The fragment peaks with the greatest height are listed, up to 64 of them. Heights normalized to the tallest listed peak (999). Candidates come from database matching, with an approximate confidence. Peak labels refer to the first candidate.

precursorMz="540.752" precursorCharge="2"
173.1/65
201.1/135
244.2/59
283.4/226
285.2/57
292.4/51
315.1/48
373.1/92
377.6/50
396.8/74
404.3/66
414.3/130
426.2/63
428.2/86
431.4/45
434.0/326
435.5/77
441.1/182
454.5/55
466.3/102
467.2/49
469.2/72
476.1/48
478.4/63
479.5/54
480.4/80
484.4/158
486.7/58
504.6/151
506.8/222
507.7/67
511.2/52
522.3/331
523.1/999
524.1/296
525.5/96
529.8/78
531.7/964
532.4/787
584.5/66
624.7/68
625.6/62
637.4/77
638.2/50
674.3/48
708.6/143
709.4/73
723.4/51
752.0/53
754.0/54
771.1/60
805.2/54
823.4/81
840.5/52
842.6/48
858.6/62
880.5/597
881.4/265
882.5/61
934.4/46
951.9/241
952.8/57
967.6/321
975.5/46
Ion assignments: {"523.1": "y5", "637.4": "y6 +N", "708.6": "y7 +A", "823.4": "y8 +D", "880.5": "y9 +G", "441.1": "y9^2+", "967.6": "y10 +S", "484.4": "y10^2+", "201.1": "b2 +LS", "373.1": "b4 +GD", "934.4": "b10", "426.2": "b5-H2O", "173.1": "a2", "531.7": "p-H2O^2+", "524.1": "y5 isotope", "709.4": "y7 isotope", "881.4": "y9 isotope"}
Best candidate: LSGDANDGFGK (confident)
Mods: none
Formula: C45H69N13O18
Theoretical neutral mass: 1079.4884 Da
Bonds covered: 7 of 10
Taxon: Butyrivibrio fibrisolvens
Neutral mass: 1079.489 Da
Residues whose order the peaks leave open: D7-G10

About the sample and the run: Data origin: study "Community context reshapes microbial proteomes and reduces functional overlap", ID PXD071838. Digestion enzyme: trypsin. For these spectra the fragmentation method was CID. MS2 resolution: low (0.5 m/z tolerance).